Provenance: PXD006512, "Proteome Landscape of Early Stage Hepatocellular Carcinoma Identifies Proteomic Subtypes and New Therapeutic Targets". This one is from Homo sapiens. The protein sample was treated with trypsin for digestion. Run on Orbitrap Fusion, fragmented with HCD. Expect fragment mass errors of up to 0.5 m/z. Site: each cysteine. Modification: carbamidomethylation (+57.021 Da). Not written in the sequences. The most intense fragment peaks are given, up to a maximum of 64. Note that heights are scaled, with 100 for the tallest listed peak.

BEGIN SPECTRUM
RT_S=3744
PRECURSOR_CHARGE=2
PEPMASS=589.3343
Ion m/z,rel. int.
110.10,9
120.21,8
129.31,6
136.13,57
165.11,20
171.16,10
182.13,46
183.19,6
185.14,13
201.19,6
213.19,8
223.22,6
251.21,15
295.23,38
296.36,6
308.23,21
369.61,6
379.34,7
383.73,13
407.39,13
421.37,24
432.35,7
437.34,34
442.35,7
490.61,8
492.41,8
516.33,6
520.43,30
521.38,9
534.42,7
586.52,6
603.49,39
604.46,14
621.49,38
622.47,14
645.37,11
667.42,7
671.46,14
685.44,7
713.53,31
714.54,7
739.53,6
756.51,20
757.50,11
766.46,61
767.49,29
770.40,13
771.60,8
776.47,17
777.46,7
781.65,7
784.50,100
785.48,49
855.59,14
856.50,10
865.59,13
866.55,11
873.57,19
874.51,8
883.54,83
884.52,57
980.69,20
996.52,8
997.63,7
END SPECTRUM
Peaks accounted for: 182.13 = y(1)+; 295.23 = y(2)+; 757.50 = y(6)+; 251.21 = b(2)+; 308.23 = b(3)+; 421.37 = b(4)+; 520.43 = b(5)+; 621.49 = b(6)+; 784.50 = b(7)+; 883.54 = b(8)+; 442.35 = b(8)++; 996.52 = b(9)+; 165.11 = y(1)-NH3+; 739.53 = y(6)-H2O+; 603.49 = b(6)-H2O+; 766.46 = b(7)-H2O+; 865.59 = b(8)-H2O+; 223.22 = a(2)+; 492.41 = a(5)+; 756.51 = a(7)+; 855.59 = a(8)+; 110.10 = immonium H; 136.13 = immonium Y; 521.38 = b(5)+ 13C; 604.46 = b(6)-H2O+ 13C; 622.47 = b(6)+ 13C; 767.49 = b(7)-H2O+ 13C; 785.48 = b(7)+ 13C; 884.52 = b(8)+ 13C
Rank 1: LHGLVTYVIY
Probability: 0.99
Alternatives: none found
Modifications: none | Theoretical neutral mass: 1176.6543 Da | Explained intensity: 69% | Bonds covered: 8 of 9 | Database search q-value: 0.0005